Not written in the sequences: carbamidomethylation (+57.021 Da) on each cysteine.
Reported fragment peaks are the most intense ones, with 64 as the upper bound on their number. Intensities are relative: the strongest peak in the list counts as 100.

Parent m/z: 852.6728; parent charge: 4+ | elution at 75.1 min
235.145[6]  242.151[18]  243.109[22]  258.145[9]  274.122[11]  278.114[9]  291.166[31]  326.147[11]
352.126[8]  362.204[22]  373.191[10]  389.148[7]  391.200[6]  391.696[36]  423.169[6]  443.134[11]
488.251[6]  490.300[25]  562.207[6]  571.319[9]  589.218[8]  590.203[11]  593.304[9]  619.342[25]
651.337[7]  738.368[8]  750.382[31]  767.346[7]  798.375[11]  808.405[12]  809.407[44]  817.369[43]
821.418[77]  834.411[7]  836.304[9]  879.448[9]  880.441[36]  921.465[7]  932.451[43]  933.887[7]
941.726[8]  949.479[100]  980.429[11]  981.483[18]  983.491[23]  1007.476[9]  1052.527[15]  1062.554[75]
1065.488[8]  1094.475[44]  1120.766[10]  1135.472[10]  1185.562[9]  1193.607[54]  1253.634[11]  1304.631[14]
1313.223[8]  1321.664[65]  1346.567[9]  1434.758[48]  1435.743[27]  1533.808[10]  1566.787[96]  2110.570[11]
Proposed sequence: QNCGFKVYNLGTGQGYSVLQMIQAMEKASGK (confidence 90%)
PTMs: only the fixed ones | Elemental formula: C147H235N41O46S3 | Theoretical neutral mass: 3406.6472 Da | Precursor mass error: +4.4 ppm | From protein: UDP-glucose 4-epimerase (G4VEM1) | Protein positions: 258-288 | Measured neutral mass: 3406.662 Da | Residues the ladder does not order: Q1-N2, C3-S17, S29-K31
Peak identities:
ion	m/z
y9+	949.48
y8+	821.42
y10+	1062.55
y12+	1321.66
y11+	1193.61
y13+	1434.76
b9-NH3+	1094.48
y9-NH3+	932.45
b7-NH3+	817.37
y7+	750.38
y3+	291.17
y6+	619.34
y5+	490.30
y4+	362.20
b2+	243.11
int LQ	242.15
y12-NH3+	1304.63
b5-NH3+	590.20
b4-NH3+	443.13
b8-NH3+	980.43
int LQM	373.19
y14+	1533.81
int YN	278.11
int EK	258.15
b5-H2O+	589.22
int YNL	391.20

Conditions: The sample was sourced from Schistosoma mansoni. Enzyme: trypsin.